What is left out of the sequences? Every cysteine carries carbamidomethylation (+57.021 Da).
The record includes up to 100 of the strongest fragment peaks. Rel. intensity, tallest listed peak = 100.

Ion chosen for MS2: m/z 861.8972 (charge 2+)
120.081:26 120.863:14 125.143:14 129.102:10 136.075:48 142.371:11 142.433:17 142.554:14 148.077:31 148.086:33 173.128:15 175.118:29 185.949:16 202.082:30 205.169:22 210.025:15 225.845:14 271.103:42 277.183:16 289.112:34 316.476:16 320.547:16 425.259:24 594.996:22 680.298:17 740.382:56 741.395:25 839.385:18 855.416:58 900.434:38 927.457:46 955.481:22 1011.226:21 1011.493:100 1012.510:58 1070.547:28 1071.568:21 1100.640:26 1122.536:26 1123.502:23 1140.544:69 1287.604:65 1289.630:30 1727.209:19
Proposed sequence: SNSFFEGVDWEHIR
Confidence: 99%
Error: +0.0 ppm; Share of listed intensity explained: 45%; Bonds covered: 9 of 13; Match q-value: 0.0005; From protein: Serine/threonine-protein kinase 38 (STK38, Q15208); Neutral mass: 1721.780 Da; Order taken from the database: S1-N2, G7-V8, W10-E11, H12-I13
Matched peaks:
* 175.118 = y1
* 425.259 = y3
* 740.382 = y5
* 855.416 = y6
* 1011.493 = y8
* 1140.544 = y9
* 1287.604 = y10
* 202.082 = b2
* 289.112 = b3
* 1122.536 = y9-H2O
* 1123.502 = y9-NH3
* 271.103 = b3-H2O
* 120.081 = imm(F)

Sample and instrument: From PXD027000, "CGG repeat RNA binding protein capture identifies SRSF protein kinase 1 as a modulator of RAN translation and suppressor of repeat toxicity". Species: Homo sapiens. Triplex SILAC HEK293T, PP7-tagged RNA baits captured with PCP-3xFLAG on M2 FLAG beads; on-bead DTT reduction and trypsin digestion; 50 cm PepMap C18 nano-LC, 180 min gradient; Orbitrap Fusion. Enzyme used for proteolysis: trypsin. These are HCD spectra acquired on Orbitrap Fusion.